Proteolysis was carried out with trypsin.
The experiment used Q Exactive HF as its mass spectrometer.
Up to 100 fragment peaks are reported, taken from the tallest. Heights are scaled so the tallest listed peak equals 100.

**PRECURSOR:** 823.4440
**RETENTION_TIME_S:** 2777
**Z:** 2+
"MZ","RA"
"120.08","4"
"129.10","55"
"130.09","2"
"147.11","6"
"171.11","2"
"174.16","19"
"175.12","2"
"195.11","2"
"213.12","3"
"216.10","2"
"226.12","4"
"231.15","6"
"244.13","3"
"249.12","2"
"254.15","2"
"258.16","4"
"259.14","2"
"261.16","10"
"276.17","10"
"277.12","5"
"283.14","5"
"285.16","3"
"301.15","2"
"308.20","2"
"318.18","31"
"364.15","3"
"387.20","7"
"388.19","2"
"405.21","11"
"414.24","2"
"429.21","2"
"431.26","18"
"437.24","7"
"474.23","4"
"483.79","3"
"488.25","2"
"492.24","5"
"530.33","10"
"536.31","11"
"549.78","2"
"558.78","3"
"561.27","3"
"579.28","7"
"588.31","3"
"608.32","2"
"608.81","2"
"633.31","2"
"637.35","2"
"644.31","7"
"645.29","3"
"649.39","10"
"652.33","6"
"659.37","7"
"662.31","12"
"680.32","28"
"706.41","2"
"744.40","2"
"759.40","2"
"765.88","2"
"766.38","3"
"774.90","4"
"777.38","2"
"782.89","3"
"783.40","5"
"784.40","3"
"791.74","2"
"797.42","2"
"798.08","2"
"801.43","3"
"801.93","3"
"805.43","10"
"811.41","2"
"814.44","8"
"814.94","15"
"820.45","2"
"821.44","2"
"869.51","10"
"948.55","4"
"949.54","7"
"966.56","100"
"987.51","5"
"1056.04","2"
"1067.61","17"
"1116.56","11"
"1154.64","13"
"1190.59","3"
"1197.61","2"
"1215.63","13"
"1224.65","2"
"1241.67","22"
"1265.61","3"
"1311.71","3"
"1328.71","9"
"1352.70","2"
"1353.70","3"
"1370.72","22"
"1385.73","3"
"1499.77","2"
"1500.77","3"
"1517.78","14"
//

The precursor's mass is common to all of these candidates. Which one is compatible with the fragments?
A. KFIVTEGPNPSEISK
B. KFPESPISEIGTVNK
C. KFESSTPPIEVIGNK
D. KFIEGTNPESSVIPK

C

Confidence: 0.99
Matched peaks:
imm. F: 120.08
y1-18: 129.10
y1-17: 130.09
y1: 147.11
internal IG: 171.11
internal PP: 195.11
y2-17: 244.13
internal FE-28: 249.12
b2-18: 258.16
b2-17: 259.14
y2: 261.16
b2: 276.17
internal FE: 277.12
internal IGN: 285.16
y3-17: 301.15
internal PPI: 308.20
y3: 318.18
internal FES: 364.15
b3-18: 387.20
b3-17: 388.19
b3: 405.21
y4-17: 414.24
y4: 431.26
internal PPIE: 437.24
b4-18: 474.23
y9^2: 483.79
b4: 492.24
y5: 530.33
internal PPIEV: 536.31
b10-18^2: 549.78
b10^2: 558.78
b5-18: 561.27
b5: 579.28
b11^2: 608.32
b11^2 M+1: 608.81
internal PPIEVI: 649.39
a6: 652.33
y6: 659.37
b6-18: 662.31
b6: 680.32
y14^2: 759.40
b7: 777.38
p-18^2: 814.44
p-17^2: 814.94
y8: 869.51
y9-18: 948.55
y9-17: 949.54
y9: 966.56
b9: 987.51
y10: 1067.61
b10: 1116.56
y11: 1154.64
b11-18: 1197.61
b11: 1215.63
y12-17: 1224.65
y12: 1241.67
b12: 1328.71
y13-18: 1352.70
y13-17: 1353.70
y13: 1370.72
b13: 1385.73
b14: 1499.77
y14-17: 1500.77
y14: 1517.78